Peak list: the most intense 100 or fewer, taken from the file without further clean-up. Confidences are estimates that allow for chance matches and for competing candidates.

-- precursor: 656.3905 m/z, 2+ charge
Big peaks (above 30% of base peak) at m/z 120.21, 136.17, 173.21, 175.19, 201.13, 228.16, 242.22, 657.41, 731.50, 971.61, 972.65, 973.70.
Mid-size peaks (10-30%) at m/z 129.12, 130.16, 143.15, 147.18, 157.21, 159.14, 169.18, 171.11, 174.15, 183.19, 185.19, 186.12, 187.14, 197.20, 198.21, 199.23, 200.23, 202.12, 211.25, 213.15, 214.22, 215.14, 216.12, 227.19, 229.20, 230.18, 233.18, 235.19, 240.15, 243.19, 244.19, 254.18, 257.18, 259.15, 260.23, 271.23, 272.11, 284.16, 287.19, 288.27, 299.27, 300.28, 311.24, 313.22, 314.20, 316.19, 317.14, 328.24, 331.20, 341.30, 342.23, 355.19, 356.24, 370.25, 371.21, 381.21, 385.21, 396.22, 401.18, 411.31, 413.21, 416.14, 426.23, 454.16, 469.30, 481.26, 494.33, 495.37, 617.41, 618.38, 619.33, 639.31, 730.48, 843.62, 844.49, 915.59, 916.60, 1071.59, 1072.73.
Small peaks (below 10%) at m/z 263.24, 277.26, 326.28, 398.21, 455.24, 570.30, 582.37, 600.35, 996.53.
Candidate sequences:
1. AGLVGALLNTNLR | 99%
Mods: none; Chemical formula: C57H102N18O17; Calculated monoisotopic mass: 1310.7670 Da; Mass error: -0.4 ppm; Intensity explained: 19%; Bonds covered: 9 of 12; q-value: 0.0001; Taxon: Apis mellifera; Order taken from the database: A1-G2, N9-N11
Annotation:
- y1, 175.19
- y2, 288.27
- y5, 617.41
- y6, 730.48
- y7, 843.62
- y9, 971.61
- b2, 129.12
- b3, 242.22
- b4, 341.30
- b5, 398.21
- b6, 469.30
- b7, 582.37
- y1-H2O, 157.21
- y2-NH3, 271.23
- y5-NH3, 600.35

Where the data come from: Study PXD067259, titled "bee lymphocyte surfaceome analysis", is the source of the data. The material is from Apis mellifera. Conditions of this sample: material: hemocytes; extract: cell-surface tryptic shaving peptides. enzyme=trypsin. Instrument: Orbitrap Exploris 240 (fragmentation by HCD). The fragment scans are low resolution (about ±0.5 m/z).